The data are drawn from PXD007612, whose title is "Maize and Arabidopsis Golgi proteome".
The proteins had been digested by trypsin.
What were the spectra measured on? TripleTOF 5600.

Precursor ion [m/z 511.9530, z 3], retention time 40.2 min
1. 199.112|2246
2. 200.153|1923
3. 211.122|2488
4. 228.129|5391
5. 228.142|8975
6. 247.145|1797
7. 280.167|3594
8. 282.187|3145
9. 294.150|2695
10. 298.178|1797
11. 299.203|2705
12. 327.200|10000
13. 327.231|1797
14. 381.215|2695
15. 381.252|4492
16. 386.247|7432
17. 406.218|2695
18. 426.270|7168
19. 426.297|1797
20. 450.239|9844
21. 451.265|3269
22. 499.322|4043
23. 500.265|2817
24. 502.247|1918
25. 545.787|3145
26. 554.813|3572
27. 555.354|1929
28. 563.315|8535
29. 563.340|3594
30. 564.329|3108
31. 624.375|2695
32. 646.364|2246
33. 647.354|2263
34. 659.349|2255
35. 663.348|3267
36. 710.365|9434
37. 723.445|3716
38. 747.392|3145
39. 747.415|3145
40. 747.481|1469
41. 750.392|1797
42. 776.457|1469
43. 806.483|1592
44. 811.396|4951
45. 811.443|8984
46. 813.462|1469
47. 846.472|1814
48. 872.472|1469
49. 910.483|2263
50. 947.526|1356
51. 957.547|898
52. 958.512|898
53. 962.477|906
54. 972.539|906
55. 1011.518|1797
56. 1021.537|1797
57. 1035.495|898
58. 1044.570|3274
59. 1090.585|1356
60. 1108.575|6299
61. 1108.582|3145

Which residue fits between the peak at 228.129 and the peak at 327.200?
Gap of 99.071 observed, consistent with residue mass 99.068 for valine (V).

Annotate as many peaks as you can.
228.129 is b2; 280.167 is internal VPT-H2O; 294.150 is y2; 298.178 is internal VPT; 299.203 is a3; 327.200 is b3; 406.218 is y7 2+; 426.270 is b4; 450.239 is y4; 499.322 is y5-CH4SO; 545.787 is y10-H2O 2+; 563.315 is y5; 624.375 is b6; 646.364 is y6-CH4SO; 659.349 is internal PTVTM[Oxidation]L; 710.365 is y6; 723.445 is b7; 747.415 is y7-CH4SO; 806.483 is b8-H2O; 811.396 is y7; 846.472 is y8-CH4SO; 910.483 is y8; 947.526 is y9-CH4SO; 1011.518 is y9; 1044.570 is y10-CH4SO; 1090.585 is y10-H2O; 1108.575 is y10

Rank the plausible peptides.
1. LNVVPTVTM[Oxidation]LGVM[Oxidation]K | very strong, 99%

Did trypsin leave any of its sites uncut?
Zero missed sites.

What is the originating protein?
V-type proton ATPase subunit D (VHA-D, Q9XGM1, Arabidopsis thaliana), residues 8 to 21 (shared; other genes: 5).

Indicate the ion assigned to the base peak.
For m/z 327.200, the assignment is b3: the first 3 residues (LNV), charge 1+.